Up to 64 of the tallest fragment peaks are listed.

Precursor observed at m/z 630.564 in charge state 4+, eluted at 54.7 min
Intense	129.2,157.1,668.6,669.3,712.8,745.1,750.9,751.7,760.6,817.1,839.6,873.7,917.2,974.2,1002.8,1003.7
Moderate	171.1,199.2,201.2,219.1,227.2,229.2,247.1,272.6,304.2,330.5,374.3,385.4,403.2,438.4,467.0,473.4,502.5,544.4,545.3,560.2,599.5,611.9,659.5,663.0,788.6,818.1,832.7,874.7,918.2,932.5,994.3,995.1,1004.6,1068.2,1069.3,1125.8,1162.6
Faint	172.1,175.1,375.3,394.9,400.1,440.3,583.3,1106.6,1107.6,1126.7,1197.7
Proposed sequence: GVIDMGNSLIERGACAGSEDAVKAR
How sure: 99%
Modifications: none | Calculated monoisotopic mass: 2518.2268 Da | Bond coverage: 19 of 24 | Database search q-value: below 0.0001 | Source protein: Spectrin alpha chain, non-erythrocytic 1 (Sptan1, P16546) | Residues: 1608-1632 | Species: Mus musculus | Observed mass: 2518.227 Da | Stretches of unproven order: G1-V2, E11-A14, K23-A24
Interpreted peaks:
y1: 175.1
y3: 374.3
y4: 473.4
y5: 544.4
y6: 659.5
y6++: 330.5
y7++: 394.9
y8++: 438.4
y9: 932.5
y9++: 467.0
y10++: 502.5
y11: 1106.6
y15++: 760.6
y16++: 817.1
y17++: 873.7
y18++: 917.2
y18+++: 611.9
y19++: 974.2
y20++: 1002.8
y21++: 1068.2
y21+++: 712.8
y22++: 1125.8
y22+++: 750.9
b2: 157.1
b4: 385.4
y2-NH3: 229.2
a2: 129.2
b13-H2O++ or y20-H2O+++: 663.0
y7 or y23+++: 788.6
y11 13C: 1107.6

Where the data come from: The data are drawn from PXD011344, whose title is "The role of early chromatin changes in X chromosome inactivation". The origin of the sample is Mus musculus. Sample conditions: strain: TX1072 female embryonic stem cell line or derived clone; material: embryonic stem cell nuclear extract; extract: anti-FLAG immunoprecipitation, on-bead digest. Proteins were subjected to digestion with trypsin. Setup: Orbitrap Fusion, HCD. Fragment tolerance: 0.5 m/z.